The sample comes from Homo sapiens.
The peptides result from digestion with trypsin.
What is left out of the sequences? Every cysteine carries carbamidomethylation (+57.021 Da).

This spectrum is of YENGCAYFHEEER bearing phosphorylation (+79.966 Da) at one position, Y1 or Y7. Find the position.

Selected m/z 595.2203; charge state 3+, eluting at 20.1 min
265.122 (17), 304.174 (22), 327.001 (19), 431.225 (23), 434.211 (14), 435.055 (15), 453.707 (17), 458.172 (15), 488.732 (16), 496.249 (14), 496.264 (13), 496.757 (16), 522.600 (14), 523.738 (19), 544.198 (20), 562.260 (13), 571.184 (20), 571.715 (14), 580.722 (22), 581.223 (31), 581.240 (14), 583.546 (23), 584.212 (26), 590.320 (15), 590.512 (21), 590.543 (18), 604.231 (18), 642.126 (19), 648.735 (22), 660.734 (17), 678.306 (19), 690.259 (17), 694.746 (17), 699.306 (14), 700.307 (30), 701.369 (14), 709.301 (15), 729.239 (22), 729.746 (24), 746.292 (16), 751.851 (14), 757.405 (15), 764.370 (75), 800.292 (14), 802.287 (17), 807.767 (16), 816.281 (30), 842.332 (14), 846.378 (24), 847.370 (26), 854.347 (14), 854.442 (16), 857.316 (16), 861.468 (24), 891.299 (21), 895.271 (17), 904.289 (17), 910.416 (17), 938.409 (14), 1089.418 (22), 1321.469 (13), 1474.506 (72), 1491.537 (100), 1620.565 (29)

The observation of y8^2 at 580.722, y11 at 1491.537 and y12 at 1620.565 is consistent with Y7 and inconsistent with Y1. The modification is located at Y7, i.e. YENGCAY(ph)FHEEER.

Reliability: very high, 99%
Matched peaks: [(265.122, "a2"), (571.715, "y8-H2O^2"), (580.722, "y8^2"), (581.223, "y8^2+i"), (660.734, "y9^2"), (699.306, "y5"), (802.287, "y12-NH3^2"), (846.378, "y6"), (1089.418, "y7"), (1474.506, "y11-NH3"), (1491.537, "y11"), (1620.565, "y12")]